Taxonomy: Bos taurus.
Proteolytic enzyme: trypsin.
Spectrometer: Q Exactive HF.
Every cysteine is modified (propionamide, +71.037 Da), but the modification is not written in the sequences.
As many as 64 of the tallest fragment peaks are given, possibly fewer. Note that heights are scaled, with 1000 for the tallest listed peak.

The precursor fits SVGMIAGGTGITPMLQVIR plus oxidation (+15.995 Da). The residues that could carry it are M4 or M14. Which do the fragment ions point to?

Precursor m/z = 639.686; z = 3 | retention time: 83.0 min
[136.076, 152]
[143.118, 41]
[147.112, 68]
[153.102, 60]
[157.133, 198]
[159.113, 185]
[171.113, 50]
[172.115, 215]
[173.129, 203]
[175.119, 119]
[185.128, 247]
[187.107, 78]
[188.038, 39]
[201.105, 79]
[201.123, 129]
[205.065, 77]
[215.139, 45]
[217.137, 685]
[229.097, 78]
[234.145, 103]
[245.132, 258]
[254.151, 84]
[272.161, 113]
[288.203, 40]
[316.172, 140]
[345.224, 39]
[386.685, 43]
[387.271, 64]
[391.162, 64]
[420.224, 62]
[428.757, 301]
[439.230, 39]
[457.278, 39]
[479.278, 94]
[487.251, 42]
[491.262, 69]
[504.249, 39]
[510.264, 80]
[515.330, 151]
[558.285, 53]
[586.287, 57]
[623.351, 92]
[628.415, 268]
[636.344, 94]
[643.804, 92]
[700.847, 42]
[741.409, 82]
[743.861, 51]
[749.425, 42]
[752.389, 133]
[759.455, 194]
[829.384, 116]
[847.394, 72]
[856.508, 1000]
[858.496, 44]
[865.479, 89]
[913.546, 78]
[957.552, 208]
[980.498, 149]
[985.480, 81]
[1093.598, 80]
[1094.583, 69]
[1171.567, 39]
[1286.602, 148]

The residue carrying it is M4: SVGM[Oxidation]IAGGTGITPMLQVIR. A fit to y7^2 at 428.757, y7 at 856.508 and y8 at 957.552 is obtained with M4 and not with M14.

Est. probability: 90%
Explained peaks:
ion	m/z
y7	856.508
y7^2	428.757
y5	628.415
y8	957.552
y6	759.455
a2	159.113
y4	515.330
y1	175.119
b10-18	829.384
TGI internal	272.161
y8^2	479.278
TGI-18 internal	254.151
b2	187.107
b10	847.394
b13-64	1094.583
b4	391.162
y3	387.271
y2	288.203
b5	504.249
Likely co-fragmented peptide: MIALSIDSVEDHLAWSK, 3+, precursor 638.99. Ions: y1 147.112, y2 234.145, b2 245.132, y3 420.224, y4 491.262, y6 741.409, y10 1171.567, y11 1286.602